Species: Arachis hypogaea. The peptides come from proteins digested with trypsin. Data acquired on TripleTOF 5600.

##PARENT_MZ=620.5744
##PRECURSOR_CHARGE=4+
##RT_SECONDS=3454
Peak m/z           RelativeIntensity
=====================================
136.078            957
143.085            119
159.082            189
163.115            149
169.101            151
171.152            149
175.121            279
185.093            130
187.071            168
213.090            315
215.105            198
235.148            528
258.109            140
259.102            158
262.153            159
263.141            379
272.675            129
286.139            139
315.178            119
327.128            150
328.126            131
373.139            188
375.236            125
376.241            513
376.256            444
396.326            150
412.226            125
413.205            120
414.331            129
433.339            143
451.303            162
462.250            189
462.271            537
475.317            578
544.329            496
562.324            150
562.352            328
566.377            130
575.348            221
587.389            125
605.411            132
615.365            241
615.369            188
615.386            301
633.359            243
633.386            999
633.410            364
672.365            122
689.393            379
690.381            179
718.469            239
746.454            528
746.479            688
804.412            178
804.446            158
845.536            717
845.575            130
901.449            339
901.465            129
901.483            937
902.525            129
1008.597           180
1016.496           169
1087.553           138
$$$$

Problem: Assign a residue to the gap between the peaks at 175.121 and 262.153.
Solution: The distance between the peaks is 87.032, which fits the residue mass of serine (S), 87.032.

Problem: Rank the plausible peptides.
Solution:
* (+304.21)-AVSAIVYVVDAADPDNLSISR | confident, 99%

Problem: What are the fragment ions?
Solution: imm Y at 136.078, y(1) at 175.121, int. DA at 187.071, int. DAA at 258.109, y(2) at 262.153, int. VY at 263.141, int. VDA at 286.139, int. PDN at 327.128, y(3) at 375.236, b(1) at 376.256, y(4) at 462.271, b(2) at 475.317, b(3)-H2O at 544.329, b(3) at 562.352, y(5) at 575.348, b(4)-H2O at 615.369, b(4) at 633.386, y(6)-NH3 at 672.365, y(6) at 689.393, b(5) at 746.479, y(7) at 804.412, b(6) at 845.536, y(8) at 901.465, b(7) at 1008.597, y(9) at 1016.496, y(10) at 1087.553

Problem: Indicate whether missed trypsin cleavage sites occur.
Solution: No, none.

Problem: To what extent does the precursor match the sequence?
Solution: Against the calculated m/z of 620.5891, the error is -23.7 ppm.

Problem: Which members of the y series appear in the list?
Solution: y1, y2, y3, y4, y5, y6, y7, y8, y9 and y10.